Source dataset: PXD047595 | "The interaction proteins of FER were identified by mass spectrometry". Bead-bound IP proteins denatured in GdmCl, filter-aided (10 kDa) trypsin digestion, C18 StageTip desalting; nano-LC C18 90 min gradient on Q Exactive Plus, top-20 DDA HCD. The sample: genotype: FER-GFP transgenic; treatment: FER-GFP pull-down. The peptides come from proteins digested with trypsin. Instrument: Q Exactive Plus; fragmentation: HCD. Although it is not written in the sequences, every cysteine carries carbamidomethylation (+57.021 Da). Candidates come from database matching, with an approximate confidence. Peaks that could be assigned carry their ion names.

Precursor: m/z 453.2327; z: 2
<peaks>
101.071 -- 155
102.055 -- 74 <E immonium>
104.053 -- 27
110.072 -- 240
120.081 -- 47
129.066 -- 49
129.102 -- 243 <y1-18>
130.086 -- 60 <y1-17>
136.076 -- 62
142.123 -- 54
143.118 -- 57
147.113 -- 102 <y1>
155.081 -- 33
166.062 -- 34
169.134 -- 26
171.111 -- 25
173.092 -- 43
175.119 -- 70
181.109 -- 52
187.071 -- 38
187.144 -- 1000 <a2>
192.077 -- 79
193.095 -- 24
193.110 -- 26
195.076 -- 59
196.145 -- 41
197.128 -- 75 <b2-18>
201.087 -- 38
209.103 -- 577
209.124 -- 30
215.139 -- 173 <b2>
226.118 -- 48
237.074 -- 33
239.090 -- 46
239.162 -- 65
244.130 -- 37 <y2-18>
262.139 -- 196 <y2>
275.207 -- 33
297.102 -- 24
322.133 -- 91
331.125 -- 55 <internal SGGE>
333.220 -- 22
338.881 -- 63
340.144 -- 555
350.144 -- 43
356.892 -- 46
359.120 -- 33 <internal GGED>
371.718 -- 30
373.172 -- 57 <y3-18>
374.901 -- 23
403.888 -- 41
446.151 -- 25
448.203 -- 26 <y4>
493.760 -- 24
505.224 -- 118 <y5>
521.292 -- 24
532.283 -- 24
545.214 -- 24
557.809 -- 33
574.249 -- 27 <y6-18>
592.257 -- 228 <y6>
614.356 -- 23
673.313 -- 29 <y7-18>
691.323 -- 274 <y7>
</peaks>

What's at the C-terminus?
Residue: lysine (K).

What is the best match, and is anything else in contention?
TIVSGGEDK
Confidence: 99%

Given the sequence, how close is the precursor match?
We calculate m/z 453.2324, so the error is +0.7 ppm.

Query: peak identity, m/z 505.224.
The m/z 505.224 peak is y5, meaning the last 5 residues (GGEDK), charge 1+.

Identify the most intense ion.
Ion: a2. m/z: 187.144. Corresponds to the first 2 residues (TI), charge 1+, minus CO.

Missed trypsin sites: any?
None present.